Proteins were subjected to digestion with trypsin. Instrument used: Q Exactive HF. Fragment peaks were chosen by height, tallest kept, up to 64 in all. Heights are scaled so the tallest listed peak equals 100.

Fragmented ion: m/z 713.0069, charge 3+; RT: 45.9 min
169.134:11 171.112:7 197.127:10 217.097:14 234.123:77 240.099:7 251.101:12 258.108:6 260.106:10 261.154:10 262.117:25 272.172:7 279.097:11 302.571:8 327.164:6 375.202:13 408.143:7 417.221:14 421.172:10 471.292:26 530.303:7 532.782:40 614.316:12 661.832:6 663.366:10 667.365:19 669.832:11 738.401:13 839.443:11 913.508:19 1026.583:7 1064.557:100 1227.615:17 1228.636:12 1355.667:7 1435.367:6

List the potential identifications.
NFIDYEQYPQTAHIQNR
Certainty: 99%

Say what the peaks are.
417.221 -> y3, 530.303 -> y4, 667.365 -> y5, 738.401 -> y6, 839.443 -> y7, 1064.557 -> y9, 532.782 -> y9++, 1227.615 -> y10, 614.316 -> y10++, 1355.667 -> y11, 262.117 -> b2, 375.202 -> b3, 669.832 -> y11-NH3++, 234.123 -> a2, 240.099 -> int EQ-H2O, 251.101 -> int DY-CO, 258.108 -> int EQ, 279.097 -> int DY, 327.164 -> int PQT, 408.143 -> int DYE, 421.172 -> int YEQ

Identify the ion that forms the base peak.
The peak at m/z 1064.557 is the ion y9, which here means the last 9 residues (PQTAHIQNR), charge 1+.

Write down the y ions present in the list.
y3, y4, y5, y6, y7, y9, y10 and y11.

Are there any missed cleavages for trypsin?
No, none.